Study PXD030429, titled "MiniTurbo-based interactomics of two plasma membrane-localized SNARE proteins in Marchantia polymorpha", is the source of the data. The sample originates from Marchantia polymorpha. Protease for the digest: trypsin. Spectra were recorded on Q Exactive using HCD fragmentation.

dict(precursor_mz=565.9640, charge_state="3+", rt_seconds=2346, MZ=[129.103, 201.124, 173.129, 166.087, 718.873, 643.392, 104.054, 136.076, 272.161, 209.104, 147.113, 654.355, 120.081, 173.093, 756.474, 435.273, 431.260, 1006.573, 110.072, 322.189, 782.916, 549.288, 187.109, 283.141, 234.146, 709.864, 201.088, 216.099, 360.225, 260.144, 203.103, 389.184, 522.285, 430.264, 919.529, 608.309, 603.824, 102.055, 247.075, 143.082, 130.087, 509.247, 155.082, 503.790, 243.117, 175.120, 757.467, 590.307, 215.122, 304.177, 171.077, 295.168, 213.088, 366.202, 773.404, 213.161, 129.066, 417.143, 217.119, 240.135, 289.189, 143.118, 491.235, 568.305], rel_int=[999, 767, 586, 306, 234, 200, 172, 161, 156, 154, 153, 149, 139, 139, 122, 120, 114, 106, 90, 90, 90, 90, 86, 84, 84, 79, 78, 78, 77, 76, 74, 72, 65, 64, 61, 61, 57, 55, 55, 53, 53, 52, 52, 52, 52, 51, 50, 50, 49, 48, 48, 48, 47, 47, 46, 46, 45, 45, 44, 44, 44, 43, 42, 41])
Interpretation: MKETAESYLGRPVSK
Conf.: very high, 99%
Mods: none | Elemental formula: C73H122N20O24S | Theoretical neutral mass: 1694.8662 Da | Precursor mass error: +2.4 ppm | Cleavages seen: 12 of 14 | Protein: Uncharacterized protein (AXG93_1962s1700, A0A176WF98) | Protein positions: 187-201 | Species: Marchantia polymorpha | Observed mass: 1694.870 Da
Fragment annotation: 147.113 is y1, 234.146 is y2, 430.264 is y4, 643.392 is y6, 756.474 is y7, 919.529 is y8, 1006.573 is y9, 503.790 is y9++, 568.305 is y10++, 603.824 is y11++, 654.355 is y12++, 718.873 is y13++, 782.916 is y14++, 522.285 is y14+++, 260.144 is b2, 389.184 is b3, 129.103 is y1-H2O, 130.087 is y1-NH3, 217.119 is y2-NH3, 709.864 is y13-H2O++, 243.117 is b2-NH3, 102.055 is imm. E, 104.054 is imm. M, 136.076 is imm. Y